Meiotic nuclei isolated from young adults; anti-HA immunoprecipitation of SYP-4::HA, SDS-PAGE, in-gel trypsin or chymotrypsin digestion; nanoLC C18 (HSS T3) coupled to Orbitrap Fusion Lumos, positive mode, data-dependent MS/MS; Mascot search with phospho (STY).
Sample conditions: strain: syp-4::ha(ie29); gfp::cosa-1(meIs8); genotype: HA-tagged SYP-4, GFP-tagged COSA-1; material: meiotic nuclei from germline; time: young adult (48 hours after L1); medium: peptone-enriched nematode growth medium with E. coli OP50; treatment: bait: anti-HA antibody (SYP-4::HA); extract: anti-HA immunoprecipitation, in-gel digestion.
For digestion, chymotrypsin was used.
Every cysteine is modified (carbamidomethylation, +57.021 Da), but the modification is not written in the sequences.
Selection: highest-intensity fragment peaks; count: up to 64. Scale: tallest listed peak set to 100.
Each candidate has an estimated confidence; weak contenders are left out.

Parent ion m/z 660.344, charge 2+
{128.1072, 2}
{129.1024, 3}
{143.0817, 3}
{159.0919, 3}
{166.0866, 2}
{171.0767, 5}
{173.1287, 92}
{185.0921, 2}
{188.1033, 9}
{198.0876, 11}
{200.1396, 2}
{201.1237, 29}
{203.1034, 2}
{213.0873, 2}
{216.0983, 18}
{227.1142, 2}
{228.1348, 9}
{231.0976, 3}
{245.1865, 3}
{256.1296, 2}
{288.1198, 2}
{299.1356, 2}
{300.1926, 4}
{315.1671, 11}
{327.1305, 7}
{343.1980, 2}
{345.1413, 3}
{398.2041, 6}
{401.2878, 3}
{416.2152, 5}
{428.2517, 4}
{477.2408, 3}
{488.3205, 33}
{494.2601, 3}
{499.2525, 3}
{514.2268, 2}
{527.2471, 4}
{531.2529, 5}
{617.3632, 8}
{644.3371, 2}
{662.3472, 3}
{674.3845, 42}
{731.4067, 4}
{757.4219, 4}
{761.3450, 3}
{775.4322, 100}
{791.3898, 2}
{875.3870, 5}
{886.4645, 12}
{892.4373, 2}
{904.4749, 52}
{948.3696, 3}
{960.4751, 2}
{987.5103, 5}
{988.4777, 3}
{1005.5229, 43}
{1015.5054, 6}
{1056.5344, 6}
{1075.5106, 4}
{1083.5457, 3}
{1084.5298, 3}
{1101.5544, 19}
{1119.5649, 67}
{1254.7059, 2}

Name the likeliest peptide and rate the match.
SINTETGESRLL (prob. 99%)

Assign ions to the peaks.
{"245.1865": "y2", "401.2878": "y3", "488.3205": "y4", "617.3632": "y5", "674.3845": "y6", "775.4322": "y7", "904.4749": "y8", "1005.5229": "y9", "1119.5649": "y10", "201.1237": "b2", "315.1671": "b3", "416.2152": "b4", "1075.5106": "b10", "757.4219": "y7-18", "886.4645": "y8-18", "987.5103": "y9-18", "494.2601": "y9-18^2+", "1101.5544": "y10-18", "398.2041": "b4-18", "527.2471": "b5-18", "173.1287": "a2", "188.1033": "internal NT-28", "198.0876": "internal NT-18", "200.1396": "internal IN-28", "203.1034": "internal TE-28", "213.0873": "internal TE-18", "216.0983": "internal NT", "228.1348": "internal IN", "231.0976": "internal TE", "288.1198": "internal ETG", "327.1305": "internal NTE-18", "345.1413": "internal NTE"}